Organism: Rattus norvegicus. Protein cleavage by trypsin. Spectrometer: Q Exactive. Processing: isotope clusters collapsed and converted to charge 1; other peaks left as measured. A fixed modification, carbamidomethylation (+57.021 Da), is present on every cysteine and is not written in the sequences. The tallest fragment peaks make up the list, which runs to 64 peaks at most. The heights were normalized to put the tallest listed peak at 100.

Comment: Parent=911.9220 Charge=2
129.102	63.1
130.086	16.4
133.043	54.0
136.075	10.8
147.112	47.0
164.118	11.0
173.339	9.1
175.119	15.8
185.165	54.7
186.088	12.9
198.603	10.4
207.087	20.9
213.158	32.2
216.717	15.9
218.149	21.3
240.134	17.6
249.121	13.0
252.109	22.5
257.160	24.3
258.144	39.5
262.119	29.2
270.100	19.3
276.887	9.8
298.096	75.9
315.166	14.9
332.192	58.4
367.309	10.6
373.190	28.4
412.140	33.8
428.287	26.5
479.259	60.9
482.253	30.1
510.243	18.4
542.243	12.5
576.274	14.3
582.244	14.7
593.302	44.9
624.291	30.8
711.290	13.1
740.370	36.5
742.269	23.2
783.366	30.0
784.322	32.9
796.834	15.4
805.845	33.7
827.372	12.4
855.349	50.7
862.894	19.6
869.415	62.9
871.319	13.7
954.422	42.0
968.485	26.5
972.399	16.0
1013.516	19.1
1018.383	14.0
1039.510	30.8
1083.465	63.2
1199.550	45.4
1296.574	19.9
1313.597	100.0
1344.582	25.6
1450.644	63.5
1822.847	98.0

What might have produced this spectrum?
VLCHNCAVEFNFGQK (0.99)

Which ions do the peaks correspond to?
y1-H2O at 129.102, y1-NH3 at 130.086, C(cam) immonium at 133.043, y1 at 147.112, a2 at 185.165, int. GQ at 186.088, b2 at 213.158, int. HN at 252.109, y2-H2O at 257.160, y2-NH3 at 258.144, int. FN at 262.119, int. CH-CO at 270.100, int. CH at 298.096, y3-NH3 at 315.166, y3 at 332.192, b3 at 373.190, int. CHN at 412.140, y4 at 479.259, a4 at 482.253, b4 at 510.243, b9++ at 542.243, y5-NH3 at 576.274, y5 at 593.302, b5 at 624.291, y6 at 740.370, b6 at 784.322, y13-H2O++ at 796.834, y13++ at 805.845, b7 at 855.349, y7 at 869.415, b8 at 954.422, y8 at 968.485, y9 at 1039.510, b9 at 1083.465, y10 at 1199.550, y11-NH3 at 1296.574, y11 at 1313.597, b11 at 1344.582, y12 at 1450.644

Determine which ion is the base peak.
The m/z 1313.597 peak is y11, meaning the last 11 residues (NCAVEFNFGQK), charge 1+.

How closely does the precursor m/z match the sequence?
m/z (calc) = 911.9218; error = +0.2 ppm.